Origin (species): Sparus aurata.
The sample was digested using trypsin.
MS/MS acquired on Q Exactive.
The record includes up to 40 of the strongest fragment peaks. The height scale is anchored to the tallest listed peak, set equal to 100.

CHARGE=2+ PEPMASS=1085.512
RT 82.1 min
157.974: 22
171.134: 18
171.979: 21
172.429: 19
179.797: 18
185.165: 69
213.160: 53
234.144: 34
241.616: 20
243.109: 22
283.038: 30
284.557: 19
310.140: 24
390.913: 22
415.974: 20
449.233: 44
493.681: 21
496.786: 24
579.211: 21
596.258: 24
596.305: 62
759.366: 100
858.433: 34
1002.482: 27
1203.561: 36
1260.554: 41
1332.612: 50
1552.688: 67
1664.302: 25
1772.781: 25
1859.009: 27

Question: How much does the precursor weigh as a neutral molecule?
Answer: A neutral mass of 2169.009 Da follows from (m/z − 1.00728) × 2.

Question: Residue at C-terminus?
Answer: K (lysine).

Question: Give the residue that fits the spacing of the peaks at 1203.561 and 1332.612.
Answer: Difference 129.051, in line with glutamate (E) (residue mass 129.043).

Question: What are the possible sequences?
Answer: IVANGYGYESNGSVYFNTSK (0.99)

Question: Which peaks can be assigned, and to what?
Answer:
y2	234.144
y4	449.233
y5	596.305
y6	759.366
y7	858.433
y9	1002.482
y11	1203.561
y12	1332.612
y14	1552.688
y16	1772.781
b2	213.160
a2	185.165
internal ANG	243.109

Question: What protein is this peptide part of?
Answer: Cysteine--tRNA ligase, cytoplasmic (CARS1, A0A671X7Q2), residues 342 to 361.

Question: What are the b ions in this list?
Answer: b2.

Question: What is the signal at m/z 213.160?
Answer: Assignment for m/z 213.160: b2, i.e. the first 2 residues (IV), charge 1+.

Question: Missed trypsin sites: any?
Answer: Zero.